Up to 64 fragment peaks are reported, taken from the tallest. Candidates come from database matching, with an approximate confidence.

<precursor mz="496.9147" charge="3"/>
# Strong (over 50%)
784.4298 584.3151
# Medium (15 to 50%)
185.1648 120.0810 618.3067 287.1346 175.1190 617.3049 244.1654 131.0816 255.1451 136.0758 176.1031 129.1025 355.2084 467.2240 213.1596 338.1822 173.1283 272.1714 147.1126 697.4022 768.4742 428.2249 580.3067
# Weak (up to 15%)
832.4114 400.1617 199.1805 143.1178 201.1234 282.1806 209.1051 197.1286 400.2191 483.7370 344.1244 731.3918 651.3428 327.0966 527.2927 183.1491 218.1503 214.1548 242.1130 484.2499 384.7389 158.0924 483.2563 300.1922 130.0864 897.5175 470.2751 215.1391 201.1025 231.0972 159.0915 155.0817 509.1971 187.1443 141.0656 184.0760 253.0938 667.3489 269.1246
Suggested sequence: (cam)-TQLTEEIFDHAK (confidence 75%) or anything else (confidence 25%)
What each peak is:
- 120.0810: imm(F)
- 129.1025: y1-H2O
- 130.0864: y1-NH3
- 131.0816: a1
- 147.1126: y1
- 201.1234: y2-NH3
- 218.1503: y2
- 269.1246: b2-H2O
- 287.1346: b2
- 338.1822: y3-NH3
- 355.2084: y3
- 400.1617: int FDH
- 400.2191: b3
- 483.2563: b4-H2O
- 617.3049: y5

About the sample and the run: The proteins had been digested by trypsin. Instrument used: Q Exactive Plus. Fragmentation used: HCD.